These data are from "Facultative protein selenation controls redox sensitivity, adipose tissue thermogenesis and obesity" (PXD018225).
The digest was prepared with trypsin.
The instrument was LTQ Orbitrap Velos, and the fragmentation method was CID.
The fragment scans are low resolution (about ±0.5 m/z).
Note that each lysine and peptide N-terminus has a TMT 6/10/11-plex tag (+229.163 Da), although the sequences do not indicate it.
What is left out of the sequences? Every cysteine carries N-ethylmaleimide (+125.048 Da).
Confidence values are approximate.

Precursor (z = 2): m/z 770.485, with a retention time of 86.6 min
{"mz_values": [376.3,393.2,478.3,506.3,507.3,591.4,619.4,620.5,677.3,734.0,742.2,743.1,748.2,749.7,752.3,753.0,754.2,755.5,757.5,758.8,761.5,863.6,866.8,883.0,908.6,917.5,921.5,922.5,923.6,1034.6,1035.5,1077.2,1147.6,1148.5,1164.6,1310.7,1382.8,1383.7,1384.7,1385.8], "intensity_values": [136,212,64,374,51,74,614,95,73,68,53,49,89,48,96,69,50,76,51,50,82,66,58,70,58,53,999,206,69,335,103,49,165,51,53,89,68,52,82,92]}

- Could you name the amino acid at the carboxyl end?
  K, lysine.

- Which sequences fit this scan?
  1) YILPFSTLK (confidence 0.99)

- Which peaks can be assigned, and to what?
  - 376.3: y1
- 393.2: b1
- 478.3: a2
- 506.3: b2
- 507.3: b2 M+1
- 591.4: a3
- 619.4: b3
- 620.5: b3 M+1
- 677.3: y4
- 761.5: prec-H2O^2
- 863.6: b5
- 921.5: y6
- 922.5: y6 M+1
- 1034.6: y7
- 1035.5: y7 M+1
- 1147.6: y8
- 1148.5: y8 M+1
- 1164.6: b8

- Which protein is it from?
  Sterile alpha motif domain-containing protein 9-like (Samd9l, Q69Z37), residues 1376 to 1384.